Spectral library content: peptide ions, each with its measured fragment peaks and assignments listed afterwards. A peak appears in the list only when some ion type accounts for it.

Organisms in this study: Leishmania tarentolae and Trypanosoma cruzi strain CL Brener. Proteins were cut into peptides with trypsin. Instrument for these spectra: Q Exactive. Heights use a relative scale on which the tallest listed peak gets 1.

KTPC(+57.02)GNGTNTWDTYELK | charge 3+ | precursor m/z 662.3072
159.093=0.46 "immonium W"
212.141=0.09 "b_2-H2O"
230.152=0.12 "b_2"
260.198=0.31 "y_2"
389.238=0.10 "y_3"
394.162=0.11 "internal TYE"
469.224=0.12 "b_4-H2O"
509.192=0.12 "internal DTYE"
552.308=0.11 "y_4"
653.355=0.46 "y_5"
768.384=1.00 "y_6"
869.891=0.10 "y_15-NH3++"
954.467=0.43 "y_7"
1055.516=0.13 "y_8"
Posterior probability: 99%

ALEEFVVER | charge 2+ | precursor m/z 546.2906
86.097=0.50 "immonium L/I"
102.056=0.08 "immonium E"
120.082=0.12 "immonium F"
157.134=1.00 "a_2"
175.120=0.17 "y_1"
185.129=0.51 "b_2"
215.141=0.07 "internal LE-CO"
241.083=0.06 "internal EE-H2O"
243.136=0.03 "internal LE"
259.094=0.08 "internal EE"
304.163=0.10 "y_2"
314.174=0.07 "b_3"
388.151=0.03 "internal EEF-H2O"
403.232=0.31 "y_3"
406.165=0.03 "internal EEF"
443.216=0.02 "b_4"
501.769=0.02 "y_8-H2O++"
502.302=0.26 "y_4"
649.371=0.48 "y_5"
760.398=0.05 "y_6-H2O"
778.416=0.43 "y_6"
889.442=0.06 "y_7-H2O"
907.457=0.67 "y_7"
Posterior probability: 99%

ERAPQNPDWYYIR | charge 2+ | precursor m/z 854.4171
136.076=0.12 "immonium Y"
175.119=0.44 "y_1"
269.124=0.12 "b_2-NH3"
286.149=0.21 "b_2"
789.896=0.60 "y_12++"
800.403=1.00 "y_5"
845.407=0.41 "precursor-H2O++"
908.426=0.93 "b_8"
1012.495=0.26 "y_7"
1351.660=0.17 "y_10"
Posterior probability: 99%